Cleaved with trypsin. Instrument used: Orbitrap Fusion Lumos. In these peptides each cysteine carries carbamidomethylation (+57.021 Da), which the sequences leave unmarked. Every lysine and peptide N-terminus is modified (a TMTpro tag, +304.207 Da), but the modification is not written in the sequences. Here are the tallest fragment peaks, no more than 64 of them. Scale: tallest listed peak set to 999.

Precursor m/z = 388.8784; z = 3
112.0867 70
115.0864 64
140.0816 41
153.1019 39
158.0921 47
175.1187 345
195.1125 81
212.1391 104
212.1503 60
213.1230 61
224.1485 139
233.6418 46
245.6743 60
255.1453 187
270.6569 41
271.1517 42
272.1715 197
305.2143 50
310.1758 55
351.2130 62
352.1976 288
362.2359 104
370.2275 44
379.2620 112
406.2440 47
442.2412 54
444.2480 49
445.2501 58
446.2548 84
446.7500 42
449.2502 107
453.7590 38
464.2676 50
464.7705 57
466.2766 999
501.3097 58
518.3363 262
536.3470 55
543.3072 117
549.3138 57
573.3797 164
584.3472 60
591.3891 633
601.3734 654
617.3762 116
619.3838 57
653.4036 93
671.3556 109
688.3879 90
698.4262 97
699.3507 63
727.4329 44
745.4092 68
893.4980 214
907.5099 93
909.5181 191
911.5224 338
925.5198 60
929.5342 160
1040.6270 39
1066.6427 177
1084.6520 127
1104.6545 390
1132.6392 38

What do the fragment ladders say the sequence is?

Precursor at m/z 388.8784 and 3+, hence neutral mass 1163.613 Da.

y ladder, read from the C-terminal end, beginning with water plus a proton (19.018):
y1 175.1187: +156.1009 = R
y2 272.1715: +97.0528 = P
y4 466.2766: +194.1051 = a mass that would fit P + P
From the last y ion to the whole peptide (MH+): 698.34 = a gap of unknown composition

Series: b; read from: N-terminus; start: a proton (1.007):
b1 362.2359: +361.2286 = G with the terminal +304.21
b2 518.3363: +156.1004 = R
b3 699.3507: +181.0144 = T(+79.97)

From these steps alone: GRT[Phospho]<gap 194.1051>PR.

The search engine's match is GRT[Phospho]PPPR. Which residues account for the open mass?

194.1051 Da is PP, whose residues add up to 194.106.
Peptide mass: 1163.614 Da (calculated).

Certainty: confident
Interpreted peaks:
466.2766,y(4)
601.3734,b(3)-H3PO4
175.1187,y(1)
352.1976,y(3)-NH3
518.3363,b(2)
272.1715,y(2)
255.1453,y(2)-NH3
671.3556,a(3)
449.2502,y(4)-NH3
362.2359,b(1)
698.4262,b(4)-H3PO4
195.1125,int PP
112.0867,Imm-R-NH3
699.3507,b(3)
351.2130,y(3)-H2O
501.3097,b(2)-NH3
549.3138,y(5)-H3PO4
305.2143,tag ion
158.0921,y(1)-NH3
233.6418,y(4)++